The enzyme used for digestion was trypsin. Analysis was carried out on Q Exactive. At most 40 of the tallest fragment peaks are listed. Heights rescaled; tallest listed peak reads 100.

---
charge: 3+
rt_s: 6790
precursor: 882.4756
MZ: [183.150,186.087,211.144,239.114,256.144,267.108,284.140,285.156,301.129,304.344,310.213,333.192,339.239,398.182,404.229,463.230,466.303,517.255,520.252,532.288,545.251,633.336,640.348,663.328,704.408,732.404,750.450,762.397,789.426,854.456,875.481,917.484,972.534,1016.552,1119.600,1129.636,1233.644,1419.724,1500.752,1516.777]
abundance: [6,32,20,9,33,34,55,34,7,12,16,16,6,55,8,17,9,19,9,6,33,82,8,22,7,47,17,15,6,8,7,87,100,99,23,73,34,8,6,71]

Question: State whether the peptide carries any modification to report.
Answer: No, there is none to report.

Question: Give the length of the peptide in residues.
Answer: The peptide has 23 residues.

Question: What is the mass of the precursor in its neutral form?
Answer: 2644.405 Da [(m/z − 1.00728) × 3].

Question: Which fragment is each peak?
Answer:
y2: 333.192
y3: 404.229
y4: 532.288
y5: 663.328
y6: 762.397
y7: 875.481
y8: 972.534
y9: 1119.600
y10: 1233.644
y11: 1419.724
y12: 1516.777
b2: 267.108
b4: 463.230
b5: 520.252
b6: 633.336
b7: 732.404
b8: 789.426
b9: 917.484
b10: 1016.552
b11: 1129.636
a2: 239.114
a7: 704.408
internal-IP-28: 183.150
internal-GQ: 186.087
internal-IP: 211.144
internal-PW-28: 256.144
internal-PW: 284.140
internal-VGQ: 285.156
internal-WN: 301.129
internal-VIP: 310.213
internal-PWN: 398.182
internal-PVGIV: 466.303
internal-PWNF: 545.251
internal-PLVMQA: 640.348

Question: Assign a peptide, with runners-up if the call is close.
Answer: {"HEPVGIVGQVIPWNFPLVMQAWK": "99%"}

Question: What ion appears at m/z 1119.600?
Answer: m/z 1119.600, ion y9, the last 9 residues (FPLVMQAWK), charge 1+.

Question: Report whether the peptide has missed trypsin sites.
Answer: No.

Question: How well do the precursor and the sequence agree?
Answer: The calculated m/z is 882.4735, so the error is +2.3 ppm.

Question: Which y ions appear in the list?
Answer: y2, y3, y4, y5, y6, y7, y8, y9, y10, y11 and y12.